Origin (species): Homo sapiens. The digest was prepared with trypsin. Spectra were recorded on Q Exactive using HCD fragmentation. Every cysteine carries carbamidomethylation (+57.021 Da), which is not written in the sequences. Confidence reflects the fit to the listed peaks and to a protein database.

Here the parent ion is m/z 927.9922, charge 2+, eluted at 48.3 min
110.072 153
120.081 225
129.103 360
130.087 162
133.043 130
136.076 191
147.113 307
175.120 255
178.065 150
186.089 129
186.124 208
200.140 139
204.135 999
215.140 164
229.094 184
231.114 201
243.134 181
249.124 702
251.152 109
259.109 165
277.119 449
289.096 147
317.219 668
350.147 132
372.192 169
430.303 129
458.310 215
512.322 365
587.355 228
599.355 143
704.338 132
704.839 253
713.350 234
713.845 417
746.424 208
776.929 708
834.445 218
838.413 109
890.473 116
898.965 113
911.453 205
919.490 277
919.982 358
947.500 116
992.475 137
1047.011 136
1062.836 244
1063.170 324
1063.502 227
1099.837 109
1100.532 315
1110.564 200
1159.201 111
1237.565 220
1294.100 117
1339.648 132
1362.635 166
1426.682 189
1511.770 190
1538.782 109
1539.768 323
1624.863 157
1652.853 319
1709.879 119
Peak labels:
204.135: y2
317.219: y3
512.322: b4
129.103: y1-H2O
147.113: y1
919.490: prec-NH3^2
704.839: b14-NH3^2
713.350: b14^2
120.081: immonium F
186.124: y2-H2O
746.424: b6
1110.564: b10
136.076: immonium Y
229.094: GGN internal
372.192: GNSL internal
130.087: y1-NH3
599.355: b5
704.338: b14-H2O^2
430.303: y4
890.473: b8
947.500: b9
1538.782: b15
Hits:
#1 REIISFGSGYGGNSLLGK | 0.99
Modified residues: none | Theoretical neutral mass: 1853.9636 Da | Mass error: +3.4 ppm | Bond coverage: 10 of 17 | Precursor neutral mass: 1853.970 Da